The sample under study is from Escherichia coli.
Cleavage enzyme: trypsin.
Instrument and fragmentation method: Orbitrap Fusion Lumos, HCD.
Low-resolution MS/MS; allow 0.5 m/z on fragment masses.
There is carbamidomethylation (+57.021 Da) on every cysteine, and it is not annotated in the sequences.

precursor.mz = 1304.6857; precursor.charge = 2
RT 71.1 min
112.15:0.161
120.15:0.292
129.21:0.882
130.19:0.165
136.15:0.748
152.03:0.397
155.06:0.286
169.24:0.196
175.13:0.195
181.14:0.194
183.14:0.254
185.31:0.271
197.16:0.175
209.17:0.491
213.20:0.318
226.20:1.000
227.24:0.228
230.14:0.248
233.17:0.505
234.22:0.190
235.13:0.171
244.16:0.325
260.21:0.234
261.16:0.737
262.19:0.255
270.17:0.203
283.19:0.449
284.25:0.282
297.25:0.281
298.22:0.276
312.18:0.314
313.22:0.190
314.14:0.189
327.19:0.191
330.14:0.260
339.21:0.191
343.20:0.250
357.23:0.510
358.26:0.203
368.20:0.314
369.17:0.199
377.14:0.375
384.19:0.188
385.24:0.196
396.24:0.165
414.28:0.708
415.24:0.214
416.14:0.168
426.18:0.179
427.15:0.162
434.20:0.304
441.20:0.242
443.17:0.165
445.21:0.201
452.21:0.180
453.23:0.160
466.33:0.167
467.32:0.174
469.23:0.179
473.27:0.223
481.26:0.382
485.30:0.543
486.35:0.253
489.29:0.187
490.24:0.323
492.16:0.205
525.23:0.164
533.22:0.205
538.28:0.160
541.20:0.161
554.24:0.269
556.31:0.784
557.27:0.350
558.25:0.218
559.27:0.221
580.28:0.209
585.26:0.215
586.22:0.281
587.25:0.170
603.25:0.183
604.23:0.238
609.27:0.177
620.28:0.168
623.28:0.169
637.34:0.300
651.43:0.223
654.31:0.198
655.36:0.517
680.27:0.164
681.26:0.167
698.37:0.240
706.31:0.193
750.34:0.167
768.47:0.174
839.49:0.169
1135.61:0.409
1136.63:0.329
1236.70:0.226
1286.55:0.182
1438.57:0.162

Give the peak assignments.
120.15 -> imm(F), 136.15 -> imm(Y), 233.17 -> a_2, 260.21 -> y_2, 261.16 -> b_2, 339.21 -> y_3-H2O, 357.23 -> y_3, 396.24 -> y_4-H2O, 414.28 -> y_4, 415.24 -> y_4 iso1, 467.32 -> y_5-H2O, 485.30 -> y_5, 489.29 -> b_4, 538.28 -> y_6-H2O, 556.31 -> y_6, 557.27 -> y_6 iso1, 585.26 -> b_5-H2O, 586.22 -> b_5-NH3, 603.25 -> b_5, 637.34 -> y_7-H2O, 655.36 -> y_7, 750.34 -> b_6, 768.47 -> y_8, 839.49 -> y_9, 1135.61 -> y_13, 1136.63 -> y_13 iso1, 1236.70 -> y_14

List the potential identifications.
LFIDNFDKYTDTPAGAALVAAGPKL
Certainty: 99%

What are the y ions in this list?
y2, y3, y4, y5, y6, y7, y8, y9, y13 and y14.

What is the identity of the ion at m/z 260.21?
Ion: y_2. m/z: 260.21. Corresponds to the last 2 residues (KL), charge 1+.

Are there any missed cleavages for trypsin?
The number of missed sites is 2: after K8 and K24.